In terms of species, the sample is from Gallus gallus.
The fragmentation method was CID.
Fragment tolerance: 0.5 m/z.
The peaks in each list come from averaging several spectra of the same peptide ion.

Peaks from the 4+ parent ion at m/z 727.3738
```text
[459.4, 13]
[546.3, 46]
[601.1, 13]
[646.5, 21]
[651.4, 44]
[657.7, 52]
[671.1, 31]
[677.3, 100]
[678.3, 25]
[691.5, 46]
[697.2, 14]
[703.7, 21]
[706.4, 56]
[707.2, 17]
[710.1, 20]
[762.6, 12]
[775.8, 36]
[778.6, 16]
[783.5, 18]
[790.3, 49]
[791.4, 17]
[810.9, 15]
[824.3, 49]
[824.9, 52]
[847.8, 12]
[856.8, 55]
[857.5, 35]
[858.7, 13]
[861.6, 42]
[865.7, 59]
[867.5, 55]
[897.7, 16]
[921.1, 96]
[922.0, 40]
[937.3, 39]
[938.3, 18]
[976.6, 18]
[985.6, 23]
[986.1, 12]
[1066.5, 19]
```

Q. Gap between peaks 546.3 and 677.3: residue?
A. The separation is 131.0, consistent with methionine (M) at residue mass 131.0.

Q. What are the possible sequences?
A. SGYQFSKVFRFSMFKEFLMSGLAAK (prob. 0.99)

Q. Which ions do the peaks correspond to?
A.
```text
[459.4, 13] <unknown>
[546.3, 46] <y6>
[601.1, 13] <b10++>
[646.5, 21] <unknown>
[651.4, 44] <unknown>
[657.7, 52] <unknown>
[671.1, 31] <unknown>
[677.3, 100] <y7>
[678.3, 25] <y7 iso1>
[691.5, 46] <unknown>
[697.2, 14] <unknown>
[703.7, 21] <y18+++>
[706.4, 56] <b17+++>
[707.2, 17] <unknown>
[710.1, 20] <unknown>
[762.6, 12] <unknown>
[775.8, 36] <unknown>
[778.6, 16] <unknown>
[783.5, 18] <b13++>
[790.3, 49] <y8>
[791.4, 17] <y8 iso1>
[810.9, 15] <unknown>
[824.3, 49] <unknown>
[824.9, 52] <unknown>
[847.8, 12] <unknown>
[856.8, 55] <b14++>
[857.5, 35] <unknown>
[858.7, 13] <unknown>
[861.6, 42] <unknown>
[865.7, 59] <unknown>
[867.5, 55] <unknown>
[897.7, 16] <unknown>
[921.1, 96] <b15++>
[922.0, 40] <unknown>
[937.3, 39] <unknown>
[938.3, 18] <unknown>
[976.6, 18] <b16-H2O++>
[985.6, 23] <b16++>
[986.1, 12] <unknown>
[1066.5, 19] <y10>
```

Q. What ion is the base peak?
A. Peak at m/z 677.3, assigned y7: the last 7 residues (MSGLAAK), charge 1+.

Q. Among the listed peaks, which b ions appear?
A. b10, b13, b14, b15, b16 and b17.

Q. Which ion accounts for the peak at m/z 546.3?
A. m/z: 546.3 | Ion: y6 | Description: the last 6 residues (SGLAAK), charge 1+